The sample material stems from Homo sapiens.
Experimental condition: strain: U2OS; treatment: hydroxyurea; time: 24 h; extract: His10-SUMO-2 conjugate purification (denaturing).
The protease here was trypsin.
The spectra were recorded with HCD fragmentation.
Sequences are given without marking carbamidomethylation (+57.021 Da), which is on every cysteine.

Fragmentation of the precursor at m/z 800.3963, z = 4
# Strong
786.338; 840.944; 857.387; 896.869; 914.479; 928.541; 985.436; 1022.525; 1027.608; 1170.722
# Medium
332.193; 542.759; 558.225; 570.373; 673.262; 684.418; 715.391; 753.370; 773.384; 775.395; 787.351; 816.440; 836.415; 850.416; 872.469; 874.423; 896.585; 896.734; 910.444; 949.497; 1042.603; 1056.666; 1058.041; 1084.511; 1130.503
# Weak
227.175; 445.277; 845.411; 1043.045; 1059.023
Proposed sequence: (carb)-ETFHDIAQVASEFPGAQHYVGGNAALIGQK
Conf.: 90%
PTMs: carbamylation on the N-terminus | Molecular formula: C142H212N40O45 | Matched intensity: 52% | Protein match: ADP-dependent glucokinase (ADPGK, Q9BRR6) | Location: 137-166 | Organism: Homo sapiens | Order taken from the database: E1-H4, S11-E12, P14-Y19, V20-L26, G28-K30
Matched peaks:
  332.19 y(3)
  445.28 y(4)
  1027.61 y(11)
  840.94 y(17) 2+
  914.48 y(18) 2+
  1022.53 y(20) 2+
  1058.04 y(21) 2+
  558.23 b(4)
  673.26 b(5)
  786.34 b(6)
  857.39 b(7)
  985.44 b(8)
  1084.51 b(9)
  542.76 b(9) 2+
  227.18 int. LI